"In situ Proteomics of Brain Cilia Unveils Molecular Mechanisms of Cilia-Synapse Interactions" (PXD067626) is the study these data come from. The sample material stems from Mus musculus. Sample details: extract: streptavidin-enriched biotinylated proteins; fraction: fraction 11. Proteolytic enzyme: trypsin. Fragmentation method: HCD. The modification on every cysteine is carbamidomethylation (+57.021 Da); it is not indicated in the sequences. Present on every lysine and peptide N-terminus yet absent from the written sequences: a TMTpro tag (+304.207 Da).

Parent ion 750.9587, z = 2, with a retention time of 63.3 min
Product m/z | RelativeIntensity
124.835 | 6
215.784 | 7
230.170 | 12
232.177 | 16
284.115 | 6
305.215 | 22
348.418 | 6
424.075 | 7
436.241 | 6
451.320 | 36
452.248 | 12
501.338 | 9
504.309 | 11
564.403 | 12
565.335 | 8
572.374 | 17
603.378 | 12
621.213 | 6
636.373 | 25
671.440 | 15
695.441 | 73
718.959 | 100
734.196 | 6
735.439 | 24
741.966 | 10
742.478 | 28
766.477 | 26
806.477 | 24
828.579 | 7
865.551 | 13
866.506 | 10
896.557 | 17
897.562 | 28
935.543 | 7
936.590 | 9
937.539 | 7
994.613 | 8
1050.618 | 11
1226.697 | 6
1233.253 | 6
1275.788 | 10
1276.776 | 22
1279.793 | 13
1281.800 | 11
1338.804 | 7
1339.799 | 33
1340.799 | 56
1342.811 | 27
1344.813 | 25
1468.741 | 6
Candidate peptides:
* M[Oxidation]IAVAPFK - 99%
Molecular formula: C58[13C]14H119N11[15N]4O16S | Calculated monoisotopic mass: 1499.9031 Da | Precursor mass error: -0.2 ppm | Intensity explained: 50% | Cleavages seen: 6 of 7 | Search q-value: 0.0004 | Neutral mass: 1499.903 Da | Stretches of unproven order: P6-F7
Fragment annotation:
305.215: tag ion
451.320: y1
452.248: b1
501.338: b2-CH4SO
565.335: b2
572.374: b3-CH4SO
636.373: b3
671.440: b4-CH4SO
695.441: y3
718.959: precursor-CH4SO++
735.439: b4
742.478: b5-CH4SO
766.477: y4
806.477: b5
865.551: y5
936.590: y6